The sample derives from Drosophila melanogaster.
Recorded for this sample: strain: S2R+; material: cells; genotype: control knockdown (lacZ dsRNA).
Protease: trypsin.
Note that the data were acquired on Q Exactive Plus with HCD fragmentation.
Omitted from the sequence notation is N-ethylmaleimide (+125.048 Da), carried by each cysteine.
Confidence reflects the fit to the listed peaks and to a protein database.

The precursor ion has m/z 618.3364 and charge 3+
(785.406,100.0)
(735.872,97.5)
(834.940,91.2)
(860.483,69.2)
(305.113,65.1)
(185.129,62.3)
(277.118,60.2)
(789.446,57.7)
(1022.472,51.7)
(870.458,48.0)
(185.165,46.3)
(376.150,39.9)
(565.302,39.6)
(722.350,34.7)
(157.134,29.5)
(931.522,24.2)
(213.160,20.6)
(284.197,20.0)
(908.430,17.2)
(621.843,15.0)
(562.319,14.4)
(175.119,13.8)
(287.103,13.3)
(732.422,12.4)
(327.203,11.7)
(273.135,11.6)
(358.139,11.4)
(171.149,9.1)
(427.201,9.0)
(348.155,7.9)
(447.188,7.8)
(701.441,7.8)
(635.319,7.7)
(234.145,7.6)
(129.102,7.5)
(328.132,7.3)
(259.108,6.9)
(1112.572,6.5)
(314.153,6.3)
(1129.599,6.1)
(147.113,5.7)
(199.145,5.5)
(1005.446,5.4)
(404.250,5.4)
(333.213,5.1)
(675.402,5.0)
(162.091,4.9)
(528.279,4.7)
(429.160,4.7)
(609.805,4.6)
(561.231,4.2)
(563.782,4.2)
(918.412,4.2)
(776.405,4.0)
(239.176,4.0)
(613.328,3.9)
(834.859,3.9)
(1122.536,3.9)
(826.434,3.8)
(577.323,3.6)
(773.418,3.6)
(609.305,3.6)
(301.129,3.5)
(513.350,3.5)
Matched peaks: 175.119 (y1 +R), 701.441 (y5), 1129.599 (y9), 565.302 (y9++), 621.843 (y10++ +I), 735.872 (y11++ +C), 785.406 (y12++ +V), 834.940 (y13++ +V), 870.458 (y14++ +A), 185.129 (b2 +IA), 284.197 (b3 +V), 1112.572 (y9-NH3), 613.328 (y10-NH3++), 776.405 (y12-H2O++), 826.434 (y13-NH3++), 157.134 (a2), 171.149 (int. VV-CO), 199.145 (int. VV), 328.132 (int. VC), 427.201 (int. VVC), 429.160 (int. PSED)
Assignment: IAVVCIPSEDELKRR
Chance of being right: 0.99
Modifications: only the fixed ones | Error: -0.2 ppm | Bond coverage: 8 of 14 | Measured neutral mass: 1851.987 Da | Order not shown by the fragments: P7-D10, E11-R14